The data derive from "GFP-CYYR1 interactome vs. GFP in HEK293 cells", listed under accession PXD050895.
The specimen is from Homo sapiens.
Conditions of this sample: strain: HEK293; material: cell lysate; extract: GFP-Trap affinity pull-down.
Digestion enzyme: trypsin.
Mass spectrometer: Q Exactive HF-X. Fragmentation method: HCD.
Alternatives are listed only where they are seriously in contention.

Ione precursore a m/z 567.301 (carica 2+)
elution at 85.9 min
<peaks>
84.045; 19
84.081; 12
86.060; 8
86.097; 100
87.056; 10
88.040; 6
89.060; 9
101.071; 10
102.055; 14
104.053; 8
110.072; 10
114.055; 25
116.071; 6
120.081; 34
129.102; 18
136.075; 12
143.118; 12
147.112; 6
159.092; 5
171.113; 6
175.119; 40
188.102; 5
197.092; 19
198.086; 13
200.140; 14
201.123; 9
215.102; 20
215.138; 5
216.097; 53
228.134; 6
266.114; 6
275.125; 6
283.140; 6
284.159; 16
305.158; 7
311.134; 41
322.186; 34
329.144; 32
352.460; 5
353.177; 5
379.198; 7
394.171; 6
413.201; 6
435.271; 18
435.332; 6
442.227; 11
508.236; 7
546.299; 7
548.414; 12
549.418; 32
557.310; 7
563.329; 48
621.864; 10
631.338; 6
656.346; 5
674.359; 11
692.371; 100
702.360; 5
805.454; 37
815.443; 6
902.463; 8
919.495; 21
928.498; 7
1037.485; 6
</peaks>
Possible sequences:
#1 [Acetyl]-ATNIEQIFR (secure)
Explained intensity: 72% | Source protein: Protein SON (SON, P18583) | Order not shown by the fragments: none
Peak labels:
<peaks>
84.045; 19 = imm(E-H2O)
84.081; 12 = ?
86.060; 8 = a_1
86.097; 100 = imm(L/I)
87.056; 10 = imm(N)
88.040; 6 = ?
89.060; 9 = ?
101.071; 10 = imm(Q)
102.055; 14 = imm(E)
104.053; 8 = ?
110.072; 10 = ?
114.055; 25 = b_1
116.071; 6 = ?
120.081; 34 = imm(F)
129.102; 18 = ?
136.075; 12 = ?
143.118; 12 = ?
147.112; 6 = ?
159.092; 5 = ?
171.113; 6 = ?
175.119; 40 = y_1
188.102; 5 = int. TN-CO
197.092; 19 = b_2-H2O
198.086; 13 = int. TN-H2O
200.140; 14 = int. NI-CO
201.123; 9 = ?
215.102; 20 = b_2
215.138; 5 = ?
216.097; 53 = int. TN
228.134; 6 = int. NI
266.114; 6 = ?
275.125; 6 = ?
283.140; 6 = ?
284.159; 16 = ?
305.158; 7 = y_2-NH3
311.134; 41 = b_3-H2O
322.186; 34 = y_2
329.144; 32 = b_3
352.460; 5 = ?
353.177; 5 = ?
379.198; 7 = ?
394.171; 6 = ?
413.201; 6 = ?
435.271; 18 = y_3
435.332; 6 = ?
442.227; 11 = b_4
508.236; 7 = ?
546.299; 7 = y_4-NH3
548.414; 12 = ?
549.418; 32 = ?
557.310; 7 = ?
563.329; 48 = y_4
621.864; 10 = ?
631.338; 6 = ?
656.346; 5 = ?
674.359; 11 = y_5-H2O
692.371; 100 = y_5
702.360; 5 = ?
805.454; 37 = y_6
815.443; 6 = ?
902.463; 8 = y_7-NH3
919.495; 21 = y_7
928.498; 7 = ?
1037.485; 6 = ?
</peaks>